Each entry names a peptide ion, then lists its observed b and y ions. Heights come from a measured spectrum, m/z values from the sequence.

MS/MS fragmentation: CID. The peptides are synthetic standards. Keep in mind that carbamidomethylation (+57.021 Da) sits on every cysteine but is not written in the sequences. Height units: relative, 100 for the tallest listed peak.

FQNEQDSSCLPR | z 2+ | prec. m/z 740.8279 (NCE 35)
272.172, 98.9 [y2];
276.134, 33.0 [b2];
360.179, 26.6 [y6²⁺];
385.256, 39.4 [y3];
390.177, 8.5 [b3];
481.722, 2.1 [y8²⁺];
519.220, 29.8 [b4];
545.286, 39.4 [y4];
546.243, 9.6 [y9²⁺];
603.264, 18.1 [y10²⁺];
632.318, 48.9 [y5];
647.278, 19.2 [b5];
667.294, 12.8 [y11²⁺];
719.350, 73.4 [y6];
762.305, 28.7 [b6];
834.377, 68.1 [y7];
849.337, 9.6 [b7];
936.369, 10.6 [b8];
962.436, 58.5 [y8];
1091.479, 29.8 [y9];
1096.400, 16.0 [b9];
1205.521, 100.0 [y10];
1209.484, 70.2 [b10];
1306.537, 2.1 [b11]

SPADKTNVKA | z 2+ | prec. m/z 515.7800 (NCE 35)
185.092, 10.0 [b2];
218.150, 10.0 [y2];
256.129, 8.0 [b3];
300.653, 2.0 [b6²⁺];
371.156, 27.0 [b4];
407.209, 2.0 [b8²⁺];
423.738, 31.0 [y8²⁺];
431.261, 7.0 [y4];
471.256, 99.0 [b9²⁺];
472.264, 44.0 [y9²⁺];
499.251, 14.0 [b5];
532.309, 10.0 [y5];
600.299, 6.0 [b6];
660.404, 16.0 [y6];
714.342, 6.0 [b7];
775.431, 22.0 [y7];
813.410, 100.0 [b8];
846.468, 19.0 [y8]

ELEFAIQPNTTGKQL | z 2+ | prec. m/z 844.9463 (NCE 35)
243.134, 4.0 [b2];
260.160, 2.0 [y2];
372.177, 4.0 [b3];
388.255, 8.0 [y3];
445.277, 8.0 [y4];
519.245, 2.0 [b4];
546.325, 13.0 [y5];
550.309, 2.0 [y10²⁺];
585.828, 6.0 [y11²⁺];
590.282, 20.0 [b5];
647.372, 21.0 [y6];
659.362, 11.0 [y12²⁺];
703.366, 38.0 [b6];
715.370, 8.0 [b13²⁺];
723.883, 13.0 [y13²⁺];
761.415, 7.0 [y7];
779.399, 61.0 [b14²⁺];
780.425, 11.0 [y14²⁺];
831.425, 32.0 [b7];
858.468, 100.0 [y8];
928.477, 1.0 [b8];
986.527, 36.0 [y9];
1042.520, 13.0 [b9];
1099.611, 25.0 [y10];
1143.568, 6.0 [b10];
1170.648, 19.0 [y11];
1244.616, 8.0 [b11];
1301.637, 2.0 [b12];
1317.716, 11.0 [y12];
1429.732, 12.0 [b13];
1446.759, 9.0 [y13]

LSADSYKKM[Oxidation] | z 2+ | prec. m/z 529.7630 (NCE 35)
422.243, 9.1 [y3];
429.705, 72.7 [y7²⁺];
473.221, 100.0 [y8²⁺];
585.307, 9.1 [y4];
672.339, 18.2 [y5];
787.365, 18.2 [y6];
858.403, 18.2 [y7];
893.473, 18.2 [b8]

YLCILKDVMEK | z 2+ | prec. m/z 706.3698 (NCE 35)
276.155, 7.0 [y2];
277.155, 9.0 [b2];
407.196, 10.0 [y3];
431.739, 4.0 [y7²⁺];
437.185, 30.0 [b3];
488.281, 2.0 [y8²⁺];
503.276, 2.0 [b8²⁺];
506.264, 37.0 [y4];
550.269, 13.0 [b4];
568.296, 100.0 [y9²⁺];
621.291, 26.0 [y5];
624.838, 25.0 [y10²⁺];
633.317, 2.0 [b10²⁺];
663.353, 13.0 [b5];
749.386, 35.0 [y6];
791.448, 2.0 [b6];
862.470, 57.0 [y7];
906.475, 33.0 [b7];
975.554, 38.0 [y8];
1005.544, 12.0 [b8];
1135.585, 40.0 [y9];
1136.584, 36.0 [b9];
1248.669, 1.0 [y10];
1265.627, 17.0 [b10]